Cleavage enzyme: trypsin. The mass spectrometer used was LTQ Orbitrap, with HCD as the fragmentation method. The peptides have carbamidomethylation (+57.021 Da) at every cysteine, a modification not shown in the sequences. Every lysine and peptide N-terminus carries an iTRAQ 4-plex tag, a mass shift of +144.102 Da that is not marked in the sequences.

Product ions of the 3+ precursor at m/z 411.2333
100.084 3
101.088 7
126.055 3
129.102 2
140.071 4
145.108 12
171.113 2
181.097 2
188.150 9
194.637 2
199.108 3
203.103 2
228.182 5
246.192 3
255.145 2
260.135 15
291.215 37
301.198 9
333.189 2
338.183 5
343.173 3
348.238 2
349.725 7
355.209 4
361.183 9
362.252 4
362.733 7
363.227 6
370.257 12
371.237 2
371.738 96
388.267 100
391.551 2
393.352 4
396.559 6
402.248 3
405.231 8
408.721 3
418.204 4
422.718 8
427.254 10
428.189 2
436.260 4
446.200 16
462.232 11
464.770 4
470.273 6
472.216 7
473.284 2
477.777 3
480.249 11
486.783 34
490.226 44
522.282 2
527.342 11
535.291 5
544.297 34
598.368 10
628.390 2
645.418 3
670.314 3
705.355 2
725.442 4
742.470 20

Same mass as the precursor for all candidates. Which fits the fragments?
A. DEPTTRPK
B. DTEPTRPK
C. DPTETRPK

Selected: B, DTEPTRPK. How many b and y ions does each candidate match? 7 for A, 12 for B and 7 for C.

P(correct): 99%
Assigned peaks: 388.267 y2, 371.738 y5²⁺, 490.226 b3, 291.215 y1, 486.783 y7²⁺, 742.470 y5, 260.135 b1, 145.108 intact tag, 370.257 y2-H2O, 527.342 y3-NH3, 462.232 a3, 427.254 y6-H2O²⁺, 361.183 b2, 422.718 b6²⁺, 405.231 precursor-H2O³⁺, 472.216 b3-H2O, 362.733 y5-H2O²⁺, 363.227 y5-NH3²⁺, 355.209 internal PTR, 436.260 y6²⁺, 725.442 y5-NH3, 343.173 b2-H2O, 199.108 internal PT, 645.418 y4, 670.314 b5-H2O, 477.777 y7-H2O²⁺, 371.237 y2-NH3, 333.189 a2, 628.390 y4-NH3, 171.113 internal PT-CO, 181.097 internal PT-H2O, 194.637 y2²⁺